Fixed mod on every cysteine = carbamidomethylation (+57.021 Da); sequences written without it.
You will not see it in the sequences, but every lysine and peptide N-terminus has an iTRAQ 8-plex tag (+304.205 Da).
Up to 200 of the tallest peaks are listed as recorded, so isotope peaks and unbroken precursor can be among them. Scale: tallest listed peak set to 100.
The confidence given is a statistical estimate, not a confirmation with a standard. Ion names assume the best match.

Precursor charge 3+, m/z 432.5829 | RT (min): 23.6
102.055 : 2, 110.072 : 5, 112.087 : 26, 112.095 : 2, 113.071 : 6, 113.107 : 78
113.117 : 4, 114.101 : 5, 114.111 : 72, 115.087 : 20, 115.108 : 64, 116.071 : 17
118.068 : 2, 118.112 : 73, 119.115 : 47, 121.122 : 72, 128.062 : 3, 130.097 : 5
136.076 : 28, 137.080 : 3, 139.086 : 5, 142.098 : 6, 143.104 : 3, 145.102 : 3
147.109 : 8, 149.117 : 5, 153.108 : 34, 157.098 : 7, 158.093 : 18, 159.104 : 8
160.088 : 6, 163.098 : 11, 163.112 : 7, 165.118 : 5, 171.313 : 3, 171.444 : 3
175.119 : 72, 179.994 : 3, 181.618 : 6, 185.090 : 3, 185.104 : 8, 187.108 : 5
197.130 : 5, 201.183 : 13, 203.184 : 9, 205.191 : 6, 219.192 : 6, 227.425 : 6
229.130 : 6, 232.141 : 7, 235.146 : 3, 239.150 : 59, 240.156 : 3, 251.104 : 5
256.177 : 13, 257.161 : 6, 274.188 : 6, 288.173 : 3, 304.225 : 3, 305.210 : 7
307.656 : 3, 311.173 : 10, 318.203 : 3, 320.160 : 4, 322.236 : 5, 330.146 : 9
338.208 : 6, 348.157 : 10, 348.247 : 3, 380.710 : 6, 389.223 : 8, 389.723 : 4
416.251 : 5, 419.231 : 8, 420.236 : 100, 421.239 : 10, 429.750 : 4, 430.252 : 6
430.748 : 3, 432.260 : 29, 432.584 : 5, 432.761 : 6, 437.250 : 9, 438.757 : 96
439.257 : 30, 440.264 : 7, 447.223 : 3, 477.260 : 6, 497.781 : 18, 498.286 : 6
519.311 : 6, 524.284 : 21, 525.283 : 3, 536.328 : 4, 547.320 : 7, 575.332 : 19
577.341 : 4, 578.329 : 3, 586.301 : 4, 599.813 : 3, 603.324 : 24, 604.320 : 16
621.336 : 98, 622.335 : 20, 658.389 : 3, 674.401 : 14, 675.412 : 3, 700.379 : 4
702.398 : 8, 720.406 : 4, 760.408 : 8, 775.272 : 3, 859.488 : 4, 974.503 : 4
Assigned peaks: imm. R-NH3 (112.087), reporter (113.107), reporter (113.117), reporter (114.101), reporter (114.111), reporter (115.108), reporter (118.112), reporter (119.115), reporter (121.122), imm. Y (136.076), imm. Y 13C (137.080), internal-PS-CO (157.098), y1-NH3+ (158.093), y1+ (175.119), internal-PS (185.090), internal-SY (251.104), y2-H2O+ (256.177), y2-NH3+ (257.161), y2+ (274.188), y5++ (311.173), internal-PSY-H2O (330.146), b3++ (338.208), internal-PSY (348.157), y6-NH3++ (380.710), y6++ (389.223), y6++ 13C (389.723), b1+ (420.236), b1+ 13C (421.239), y7-H2O++ (429.750), b5++ (430.252), prec+++ (432.584), y3+ (437.250), y7++ (438.757), y7++ 13C (439.257), internal-VRPS (440.264), internal-PSYV (447.223), b2+ (519.311), y4+ (524.284), y4+ 13C (525.283), y5-H2O+ (603.324), y5+ (621.336), y5+ 13C (622.335), b3-NH3+ (658.389), b3+ (675.412), y6-NH3+ (760.408), b5+ (859.488)
Proposed sequence: DVRPSYVR
Chance of being right: 99%
PTMs: only the fixed ones | Chemical formula: C50[13C]7H94N17[15N]O16 | Mass error: -2.4 ppm | Share of listed intensity explained: 68% | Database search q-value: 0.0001 | Precursor neutral mass: 1294.727 Da | Stretches of unproven order: none

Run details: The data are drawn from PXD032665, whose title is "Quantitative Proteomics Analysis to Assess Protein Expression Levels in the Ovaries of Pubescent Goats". The sample analysed here came from Capra hircus. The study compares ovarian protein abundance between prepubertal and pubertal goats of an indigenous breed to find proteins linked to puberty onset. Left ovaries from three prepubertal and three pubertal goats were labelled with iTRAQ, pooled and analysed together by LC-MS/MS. Sample details: strain: Anhui white goat; material: ovary; itraq mix: prepubertal and pubertal ovaries. The protein sample was treated with trypsin for digestion. Analysis was carried out on Q Exactive HF.